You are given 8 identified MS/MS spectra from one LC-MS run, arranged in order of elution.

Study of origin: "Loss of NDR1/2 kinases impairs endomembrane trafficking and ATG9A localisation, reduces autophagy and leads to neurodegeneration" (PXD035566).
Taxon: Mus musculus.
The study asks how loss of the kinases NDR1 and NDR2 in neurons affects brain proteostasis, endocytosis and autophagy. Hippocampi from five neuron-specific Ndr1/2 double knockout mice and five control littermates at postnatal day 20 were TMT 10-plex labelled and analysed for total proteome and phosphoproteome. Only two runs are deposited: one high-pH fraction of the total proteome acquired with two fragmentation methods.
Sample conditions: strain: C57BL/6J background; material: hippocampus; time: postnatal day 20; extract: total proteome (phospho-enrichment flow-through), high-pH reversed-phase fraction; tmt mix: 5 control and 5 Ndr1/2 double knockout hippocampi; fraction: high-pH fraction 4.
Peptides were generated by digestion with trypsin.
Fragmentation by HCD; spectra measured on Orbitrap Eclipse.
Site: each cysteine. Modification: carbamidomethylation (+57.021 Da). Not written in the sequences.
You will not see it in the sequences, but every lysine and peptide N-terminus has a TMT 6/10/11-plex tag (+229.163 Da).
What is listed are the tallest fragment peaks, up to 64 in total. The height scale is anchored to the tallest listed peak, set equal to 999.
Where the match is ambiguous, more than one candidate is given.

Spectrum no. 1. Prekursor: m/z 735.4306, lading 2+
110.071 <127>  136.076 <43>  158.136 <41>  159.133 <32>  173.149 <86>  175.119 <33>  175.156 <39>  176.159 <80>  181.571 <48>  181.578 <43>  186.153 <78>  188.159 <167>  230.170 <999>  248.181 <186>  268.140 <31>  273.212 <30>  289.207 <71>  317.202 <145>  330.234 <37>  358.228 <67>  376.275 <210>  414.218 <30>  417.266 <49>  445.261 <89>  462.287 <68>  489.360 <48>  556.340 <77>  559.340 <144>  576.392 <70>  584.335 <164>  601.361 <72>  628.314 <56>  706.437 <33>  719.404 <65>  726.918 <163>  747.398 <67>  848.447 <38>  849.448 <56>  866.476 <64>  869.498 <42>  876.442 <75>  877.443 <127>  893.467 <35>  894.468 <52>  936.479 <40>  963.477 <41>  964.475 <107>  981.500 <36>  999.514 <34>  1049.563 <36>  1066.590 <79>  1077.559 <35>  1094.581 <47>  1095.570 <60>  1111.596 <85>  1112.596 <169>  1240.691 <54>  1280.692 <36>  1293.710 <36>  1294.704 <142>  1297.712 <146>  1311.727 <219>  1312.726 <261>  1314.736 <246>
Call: SQRYESLK isolated at M+1
Match confidence: 99%
Bond coverage: 6 of 7 | Precursor neutral mass: 1468.847 Da (M+1 peak)
Annotated peaks: 136.076 [imm(Y)], 230.170 [intact tag], 289.207 [a1], 317.202 [b1], 376.275 [y1], 417.266 [a2], 445.261 [b2], 489.360 [y2], 576.392 [y3], 584.335 [b3-NH3], 601.361 [b3], 747.398 [b4-NH3], 876.442 [b5-NH3], 877.443 [b5-NH3 13C], 893.467 [b5], 894.468 [b5 13C], 963.477 [b6-NH3], 964.475 [b6-NH3 13C]

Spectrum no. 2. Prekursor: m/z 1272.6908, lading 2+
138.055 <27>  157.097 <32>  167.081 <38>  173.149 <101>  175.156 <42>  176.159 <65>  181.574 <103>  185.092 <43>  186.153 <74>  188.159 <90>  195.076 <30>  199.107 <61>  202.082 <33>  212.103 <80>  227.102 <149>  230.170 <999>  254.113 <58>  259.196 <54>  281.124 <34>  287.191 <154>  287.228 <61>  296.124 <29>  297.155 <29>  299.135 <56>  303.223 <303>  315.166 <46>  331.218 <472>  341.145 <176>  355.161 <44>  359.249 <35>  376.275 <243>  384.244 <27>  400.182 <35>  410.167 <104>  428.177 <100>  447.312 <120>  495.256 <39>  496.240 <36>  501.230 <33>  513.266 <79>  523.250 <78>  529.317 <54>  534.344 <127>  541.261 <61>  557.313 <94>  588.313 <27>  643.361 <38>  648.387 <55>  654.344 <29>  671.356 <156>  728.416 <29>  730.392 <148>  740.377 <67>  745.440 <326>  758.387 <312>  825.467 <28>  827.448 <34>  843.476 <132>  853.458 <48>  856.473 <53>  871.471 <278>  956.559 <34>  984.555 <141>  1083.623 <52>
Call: TPENSLIVTNPSSTQPNSAK isolated at M+1
Match confidence: 99%
Bond coverage: 12 of 19 | Precursor neutral mass: 2543.367 Da (M+1 peak)
Annotated peaks: 157.097 [int. PS-CO], 167.081 [int. PS-H2O], 185.092 [int. PS], 199.107 [int. PE-CO], 202.082 [int. NS], 212.103 [int. NP], 227.102 [int. PE], 230.170 [intact tag], 281.124 [int. NPS-H2O], 297.155 [int. NSL-H2O], 299.135 [int. NPS], 303.223 [a1], 315.166 [int. NSL], 331.218 [b1], 341.145 [int. PEN], 359.249 [y1-NH3], 376.275 [y1], 400.182 [int. TNPS], 428.177 [int. PENS], 447.312 [y2], 501.230 [int. PSSTQ], 529.317 [a3], 534.344 [y3], 541.261 [int. PENSL], 557.313 [b3], 643.361 [a4], 648.387 [y4], 654.344 [int. PENSLI], 671.356 [b4], 728.416 [y5-NH3], 730.392 [a5], 740.377 [b5-H2O], 745.440 [y5], 758.387 [b5], 843.476 [a6], 853.458 [b6-H2O], 856.473 [y6-NH3], 871.471 [b6], 956.559 [a7], 984.555 [b7], 1083.623 [b8]

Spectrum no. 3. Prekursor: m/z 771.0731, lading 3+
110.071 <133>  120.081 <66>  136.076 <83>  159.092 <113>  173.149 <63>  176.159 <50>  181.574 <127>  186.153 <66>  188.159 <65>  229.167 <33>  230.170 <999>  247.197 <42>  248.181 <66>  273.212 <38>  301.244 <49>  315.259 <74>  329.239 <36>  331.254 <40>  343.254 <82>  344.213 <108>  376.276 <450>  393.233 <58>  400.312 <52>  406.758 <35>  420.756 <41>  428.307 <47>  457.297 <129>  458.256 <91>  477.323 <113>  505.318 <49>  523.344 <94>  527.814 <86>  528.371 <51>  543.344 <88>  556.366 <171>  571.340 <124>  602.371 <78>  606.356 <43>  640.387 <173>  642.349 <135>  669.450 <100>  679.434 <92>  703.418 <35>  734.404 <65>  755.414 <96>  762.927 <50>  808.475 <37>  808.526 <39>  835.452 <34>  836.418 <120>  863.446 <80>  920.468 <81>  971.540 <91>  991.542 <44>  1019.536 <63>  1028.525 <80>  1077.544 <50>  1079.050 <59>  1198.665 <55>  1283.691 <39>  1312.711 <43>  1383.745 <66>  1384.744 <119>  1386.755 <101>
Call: LNVIRNDNDSWDYTK
Match confidence: 99%
Precursor mass error: -1.5 ppm | Bond coverage: 10 of 14 | Precursor neutral mass: 2310.197 Da
Annotated peaks: 136.076 [imm(Y)], 159.092 [imm(W)], 230.170 [intact tag], 315.259 [a1], 343.254 [b1], 376.276 [y1], 457.297 [b2], 477.323 [y2], 527.814 [b7++], 528.371 [a3], 556.366 [b3], 640.387 [y3], 642.349 [b9++], 669.450 [b4], 755.414 [y4], 808.526 [b5-NH3], 836.418 [b12++], 1028.525 [y6], 1283.691 [b9]

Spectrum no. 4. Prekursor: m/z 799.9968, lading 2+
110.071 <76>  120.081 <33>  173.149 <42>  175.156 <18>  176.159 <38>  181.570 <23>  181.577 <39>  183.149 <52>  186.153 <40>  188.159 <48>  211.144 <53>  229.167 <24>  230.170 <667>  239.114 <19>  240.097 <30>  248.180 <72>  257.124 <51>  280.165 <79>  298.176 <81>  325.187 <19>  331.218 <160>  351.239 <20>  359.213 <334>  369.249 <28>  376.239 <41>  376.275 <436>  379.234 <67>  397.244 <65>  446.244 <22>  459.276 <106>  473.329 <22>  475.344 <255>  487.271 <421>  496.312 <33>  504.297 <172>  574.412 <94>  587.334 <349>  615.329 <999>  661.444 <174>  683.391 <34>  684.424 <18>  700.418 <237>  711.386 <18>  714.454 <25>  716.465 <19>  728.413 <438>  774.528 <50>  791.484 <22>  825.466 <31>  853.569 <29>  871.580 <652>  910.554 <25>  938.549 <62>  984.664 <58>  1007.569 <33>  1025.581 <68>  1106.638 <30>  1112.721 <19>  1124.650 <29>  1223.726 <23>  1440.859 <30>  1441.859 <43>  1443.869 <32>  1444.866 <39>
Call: EQQIPLSVVK
Match confidence: 99%
Precursor mass error: -1.2 ppm | Bond coverage: 9 of 9 | Precursor neutral mass: 1597.979 Da
Annotated peaks: 183.149 [int. IP-CO], 211.144 [int. IP], 230.170 [intact tag], 257.124 [int. QQ], 280.165 [int. PLS-H2O], 298.176 [int. PLS], 331.218 [a1], 359.213 [b1], 376.275 [y1], 397.244 [int. PLSV], 459.276 [a2], 475.344 [y2], 487.271 [b2], 496.312 [int. PLSVV], 574.412 [y3], 587.334 [a3], 615.329 [b3], 661.444 [y4], 700.418 [a4], 711.386 [b4-NH3], 728.413 [b4], 774.528 [y5], 791.484 [precursor-NH3++], 825.466 [b5], 853.569 [y6-H2O], 871.580 [y6], 910.554 [a6], 938.549 [b6], 984.664 [y7], 1007.569 [b7-H2O], 1025.581 [b7], 1106.638 [b8-H2O], 1112.721 [y8], 1124.650 [b8], 1223.726 [b9]

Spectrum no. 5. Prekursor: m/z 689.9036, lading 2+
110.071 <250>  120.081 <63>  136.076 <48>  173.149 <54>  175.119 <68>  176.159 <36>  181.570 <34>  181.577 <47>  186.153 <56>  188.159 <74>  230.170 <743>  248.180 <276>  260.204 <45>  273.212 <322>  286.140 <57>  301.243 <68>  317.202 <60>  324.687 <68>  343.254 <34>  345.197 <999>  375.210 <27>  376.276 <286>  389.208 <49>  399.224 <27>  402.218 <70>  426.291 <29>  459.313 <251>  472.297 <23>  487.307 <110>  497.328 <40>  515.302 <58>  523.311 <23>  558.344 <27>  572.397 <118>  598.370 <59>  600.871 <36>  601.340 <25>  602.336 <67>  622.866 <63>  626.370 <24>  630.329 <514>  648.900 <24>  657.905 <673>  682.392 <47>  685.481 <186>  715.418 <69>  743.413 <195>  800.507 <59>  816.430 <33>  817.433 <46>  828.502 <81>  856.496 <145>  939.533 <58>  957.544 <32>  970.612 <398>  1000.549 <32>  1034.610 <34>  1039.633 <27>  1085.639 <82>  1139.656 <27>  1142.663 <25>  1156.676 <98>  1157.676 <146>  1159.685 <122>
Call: N(+0.98)GIDLLM(+15.99)K
Match confidence: 99%
Precursor mass error: -1.2 ppm | Bond coverage: 7 of 7 | Precursor neutral mass: 1377.793 Da
Annotated peaks: 230.170 [intact tag], 286.140 [int. GID], 317.202 [a1], 345.197 [b1], 376.276 [y1], 399.224 [int. GIDL], 402.218 [b2], 459.313 [y2-CH4SO], 487.307 [a3], 515.302 [b3], 523.311 [y2], 572.397 [y3-CH4SO], 602.336 [a4], 630.329 [b4], 657.905 [precursor-CH4SO++], 685.481 [y4-CH4SO], 715.418 [a5], 743.413 [b5], 800.507 [y5-CH4SO], 828.502 [a6], 856.496 [b6], 939.533 [b7-CH4SO], 970.612 [y7-CH4SO], 1034.610 [y7]

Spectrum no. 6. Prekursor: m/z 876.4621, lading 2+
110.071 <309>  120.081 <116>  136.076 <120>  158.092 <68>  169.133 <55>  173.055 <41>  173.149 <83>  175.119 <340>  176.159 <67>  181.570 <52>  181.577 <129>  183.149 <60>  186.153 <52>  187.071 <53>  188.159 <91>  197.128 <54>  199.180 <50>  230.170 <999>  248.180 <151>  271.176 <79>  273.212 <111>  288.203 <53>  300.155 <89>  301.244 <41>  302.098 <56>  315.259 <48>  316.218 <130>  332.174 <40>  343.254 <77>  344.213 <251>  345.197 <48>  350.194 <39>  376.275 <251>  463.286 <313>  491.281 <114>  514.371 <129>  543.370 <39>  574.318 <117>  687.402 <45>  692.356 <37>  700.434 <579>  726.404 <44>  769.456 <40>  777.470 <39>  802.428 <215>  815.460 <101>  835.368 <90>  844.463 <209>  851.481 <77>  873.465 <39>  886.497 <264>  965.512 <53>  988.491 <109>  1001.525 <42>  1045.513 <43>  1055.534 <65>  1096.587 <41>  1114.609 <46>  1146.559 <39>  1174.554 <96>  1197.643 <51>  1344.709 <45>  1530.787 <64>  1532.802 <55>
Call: NFM(+15.99)LDAN(+0.98)GELLIR
Match confidence: 99%
Precursor mass error: -1.7 ppm | Bond coverage: 10 of 12 | Precursor neutral mass: 1750.910 Da
Annotated peaks: 120.081 [imm(F)], 158.092 [y1-NH3], 175.119 [y1], 230.170 [intact tag], 271.176 [y2-NH3], 288.203 [y2], 300.155 [int. LDA], 302.098 [int. DAN(+0.98)], 316.218 [a1], 344.213 [b1], 463.286 [a2], 491.281 [b2], 514.371 [y4], 574.318 [b3-CH4SO], 687.402 [b4-CH4SO], 700.434 [y6], 802.428 [b5-CH4SO], 815.460 [y7], 844.463 [precursor-CH4SO++], 873.465 [b6-CH4SO], 886.497 [y8], 988.491 [b7-CH4SO], 1001.525 [y9], 1045.513 [b8-CH4SO], 1114.609 [y10], 1174.554 [b9-CH4SO], 1197.643 [y11-CH4SO], 1344.709 [y12-CH4SO]

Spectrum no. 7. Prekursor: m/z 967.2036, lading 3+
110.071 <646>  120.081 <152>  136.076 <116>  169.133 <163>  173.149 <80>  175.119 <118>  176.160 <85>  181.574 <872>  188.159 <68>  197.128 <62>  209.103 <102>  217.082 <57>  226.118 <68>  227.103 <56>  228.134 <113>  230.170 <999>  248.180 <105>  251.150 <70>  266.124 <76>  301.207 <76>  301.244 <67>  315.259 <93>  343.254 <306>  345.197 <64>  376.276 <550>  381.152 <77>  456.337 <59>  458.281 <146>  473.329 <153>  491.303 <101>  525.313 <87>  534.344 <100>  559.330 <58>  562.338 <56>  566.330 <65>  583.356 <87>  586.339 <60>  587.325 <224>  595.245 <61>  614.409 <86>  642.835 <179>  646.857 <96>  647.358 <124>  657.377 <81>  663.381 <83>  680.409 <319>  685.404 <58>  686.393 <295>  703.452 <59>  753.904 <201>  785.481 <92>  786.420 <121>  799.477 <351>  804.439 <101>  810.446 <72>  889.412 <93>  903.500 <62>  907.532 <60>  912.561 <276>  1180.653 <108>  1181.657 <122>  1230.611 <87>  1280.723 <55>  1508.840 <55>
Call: IDEVLLHQDVDLVCINLPPPLTR isolated at M+1
Match confidence: 99%
Bond coverage: 15 of 22 | Precursor neutral mass: 2898.589 Da (M+1 peak)
Annotated peaks: 110.071 [imm(H)], 175.119 [y1], 230.170 [intact tag], 315.259 [a1], 343.254 [b1], 381.152 [int. HQD], 458.281 [b2], 525.313 [b7++], 559.330 [a3], 566.330 [y5-NH3], 583.356 [y5], 587.325 [b3], 646.857 [b9++], 647.358 [b9++ 13C], 663.381 [y6-NH3], 680.409 [y6], 686.393 [b4], 753.904 [b11++], 799.477 [b5], 810.446 [b12++], 907.532 [y8], 912.561 [b6], 1180.653 [y10], 1181.657 [y10 13C]

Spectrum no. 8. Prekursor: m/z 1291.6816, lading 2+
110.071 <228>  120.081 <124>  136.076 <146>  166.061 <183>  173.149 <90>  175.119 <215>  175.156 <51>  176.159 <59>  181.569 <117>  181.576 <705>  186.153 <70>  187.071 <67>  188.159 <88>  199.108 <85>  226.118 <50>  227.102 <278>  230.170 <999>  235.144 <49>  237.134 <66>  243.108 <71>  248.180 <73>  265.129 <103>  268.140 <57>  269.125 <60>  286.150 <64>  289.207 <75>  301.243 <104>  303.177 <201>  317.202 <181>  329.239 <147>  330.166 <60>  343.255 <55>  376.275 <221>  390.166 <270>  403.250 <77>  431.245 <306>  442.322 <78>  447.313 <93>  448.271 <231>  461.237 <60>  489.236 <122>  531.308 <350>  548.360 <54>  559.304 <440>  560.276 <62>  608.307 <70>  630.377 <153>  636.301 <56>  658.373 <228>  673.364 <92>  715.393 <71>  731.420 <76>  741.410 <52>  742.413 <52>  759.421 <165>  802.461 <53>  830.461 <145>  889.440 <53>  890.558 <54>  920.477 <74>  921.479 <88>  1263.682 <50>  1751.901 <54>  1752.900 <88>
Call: SNQVTAPEYVFLISELAGEQR isolated at M+2
Match confidence: 99%
Bond coverage: 11 of 20 | Precursor neutral mass: 2581.349 Da (M+2 peak)
Annotated peaks: 120.081 [imm(F)], 136.076 [imm(Y)], 175.119 [y1], 230.170 [intact tag], 286.150 [y2-NH3], 289.207 [a1], 303.177 [y2], 317.202 [b1], 330.166 [int. ISE], 390.166 [int. PEY], 403.250 [a2], 431.245 [b2], 489.236 [int. PEYV], 531.308 [a3], 559.304 [b3], 560.276 [y5], 630.377 [a4], 636.301 [int. PEYVF], 658.373 [b4], 673.364 [y6], 731.420 [a5], 741.410 [b5-H2O], 742.413 [b5-H2O 13C], 759.421 [b5], 802.461 [a6], 830.461 [b6], 889.440 [y8]